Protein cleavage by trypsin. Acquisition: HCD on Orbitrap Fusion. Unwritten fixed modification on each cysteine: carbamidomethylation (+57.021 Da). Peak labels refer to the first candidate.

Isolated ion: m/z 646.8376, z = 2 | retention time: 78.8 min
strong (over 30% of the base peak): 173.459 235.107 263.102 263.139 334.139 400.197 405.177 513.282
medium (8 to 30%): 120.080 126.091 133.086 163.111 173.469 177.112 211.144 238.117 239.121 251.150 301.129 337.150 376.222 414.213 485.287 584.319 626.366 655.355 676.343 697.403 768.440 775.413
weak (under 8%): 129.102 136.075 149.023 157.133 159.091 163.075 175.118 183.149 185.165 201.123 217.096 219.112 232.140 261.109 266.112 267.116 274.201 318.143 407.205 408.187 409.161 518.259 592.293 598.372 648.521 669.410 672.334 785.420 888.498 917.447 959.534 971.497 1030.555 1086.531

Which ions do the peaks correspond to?
263.139 [y2 +PF], 376.222 [y3 +L], 513.282 [y4 +H], 676.343 [y5 +Y], 775.413 [y6 +V], 888.498 [y7 +I], 959.534 [y8 +A], 263.102 [b2 +DF], 334.139 [b3 +A], 405.177 [b4 +A], 518.259 [b5 +I], 917.447 [b8 +VYH], 235.107 [a2], 183.149 [int(LP-CO)], 211.144 [int(LP)], 219.112 [int(FA)], 251.150 [int(HL)], 301.129 [int(YH)], 400.197 [int(VYH)], 414.213 [int(YHL)], 120.080 [imm(F)], 136.075 [imm(Y)]

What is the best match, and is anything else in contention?
DFAAIVYHLPF, confident

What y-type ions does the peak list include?
y2, y3, y4, y5, y6, y7 and y8.